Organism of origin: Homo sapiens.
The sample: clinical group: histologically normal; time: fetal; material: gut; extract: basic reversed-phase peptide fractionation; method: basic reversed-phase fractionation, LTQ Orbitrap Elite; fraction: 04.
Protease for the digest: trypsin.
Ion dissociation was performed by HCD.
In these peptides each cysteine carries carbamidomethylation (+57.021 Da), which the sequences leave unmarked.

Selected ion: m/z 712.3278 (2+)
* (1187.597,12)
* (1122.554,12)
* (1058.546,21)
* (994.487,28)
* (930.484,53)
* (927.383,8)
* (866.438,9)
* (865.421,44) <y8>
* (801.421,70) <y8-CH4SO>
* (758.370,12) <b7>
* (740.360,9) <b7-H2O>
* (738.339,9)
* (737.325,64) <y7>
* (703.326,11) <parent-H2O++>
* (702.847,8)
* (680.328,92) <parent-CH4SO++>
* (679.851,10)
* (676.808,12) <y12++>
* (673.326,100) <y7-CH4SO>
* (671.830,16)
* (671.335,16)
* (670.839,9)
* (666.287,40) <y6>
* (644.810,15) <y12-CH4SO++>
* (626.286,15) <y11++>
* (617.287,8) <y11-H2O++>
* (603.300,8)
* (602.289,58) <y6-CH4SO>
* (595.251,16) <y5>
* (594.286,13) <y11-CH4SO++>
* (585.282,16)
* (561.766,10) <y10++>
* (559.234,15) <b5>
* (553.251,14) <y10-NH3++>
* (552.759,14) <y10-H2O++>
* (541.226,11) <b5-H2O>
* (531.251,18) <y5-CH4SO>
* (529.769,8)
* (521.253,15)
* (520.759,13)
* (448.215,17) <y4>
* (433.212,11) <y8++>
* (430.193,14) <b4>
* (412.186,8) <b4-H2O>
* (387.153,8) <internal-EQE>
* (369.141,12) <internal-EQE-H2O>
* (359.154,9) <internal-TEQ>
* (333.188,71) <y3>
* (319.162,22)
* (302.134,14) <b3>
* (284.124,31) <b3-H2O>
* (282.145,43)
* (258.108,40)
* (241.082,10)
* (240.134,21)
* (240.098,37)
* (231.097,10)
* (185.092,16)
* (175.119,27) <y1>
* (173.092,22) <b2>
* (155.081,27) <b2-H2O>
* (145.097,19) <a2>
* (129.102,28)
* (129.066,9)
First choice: ATEQEKAAM[Oxidation]DSAR
P(correct): 0.99
PTMs: oxidation on M9 | Elemental formula: C55H94N18O24S | Matched intensity: 65% | Source protein: Proteasome adapter and scaffold protein ECM29 (ECPAS, Q5VYK3) | Neutral mass: 1422.641 Da